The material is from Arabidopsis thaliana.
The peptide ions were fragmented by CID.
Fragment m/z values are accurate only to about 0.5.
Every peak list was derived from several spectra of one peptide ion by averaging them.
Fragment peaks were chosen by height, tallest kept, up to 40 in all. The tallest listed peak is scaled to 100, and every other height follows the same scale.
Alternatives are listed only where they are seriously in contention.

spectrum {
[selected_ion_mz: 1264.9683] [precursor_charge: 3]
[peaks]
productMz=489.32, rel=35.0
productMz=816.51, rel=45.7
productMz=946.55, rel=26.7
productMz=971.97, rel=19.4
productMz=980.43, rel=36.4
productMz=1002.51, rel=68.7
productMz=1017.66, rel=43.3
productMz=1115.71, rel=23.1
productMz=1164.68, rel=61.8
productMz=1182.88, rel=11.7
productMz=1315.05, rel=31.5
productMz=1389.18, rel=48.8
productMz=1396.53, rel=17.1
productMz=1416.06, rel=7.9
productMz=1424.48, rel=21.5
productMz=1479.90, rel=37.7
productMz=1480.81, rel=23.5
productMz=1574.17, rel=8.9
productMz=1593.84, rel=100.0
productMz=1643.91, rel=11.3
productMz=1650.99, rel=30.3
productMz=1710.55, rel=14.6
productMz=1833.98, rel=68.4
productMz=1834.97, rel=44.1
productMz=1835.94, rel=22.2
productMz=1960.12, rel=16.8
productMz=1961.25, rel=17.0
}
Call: [iTRAQ8plex]-LDLNDAAFDLSNGPVIDEC[Carbamidomethyl]GQELGETLLNLSR
Chance of being right: 0.90
PTMs: an iTRAQ 8-plex tag on the N-terminus and carbamidomethylation on C19; Calculated mass: 3791.8831 Da; Bond coverage: 13 of 31
Assignments: 489.32 (y4); 816.51 (y7); 946.55 (b6); 971.97 (b16-18^2 or b16-17^2); 980.43 (b16^2); 1002.51 (y9); 1017.66 (b7); 1115.71 (y10); 1164.68 (b8); 1182.88 (b19^2); 1315.05 (y24^2); 1396.53 (b23^2); 1424.48 (y26^2); 1479.90 (b11); 1480.81 (b11+i); 1574.17 (y29^2); 1593.84 (b12); 1643.91 (b28-18^2); 1650.99 (b13); 1833.98 (y16); 1834.97 (y16+i); 1960.12 (b16); 1961.25 (b16+i)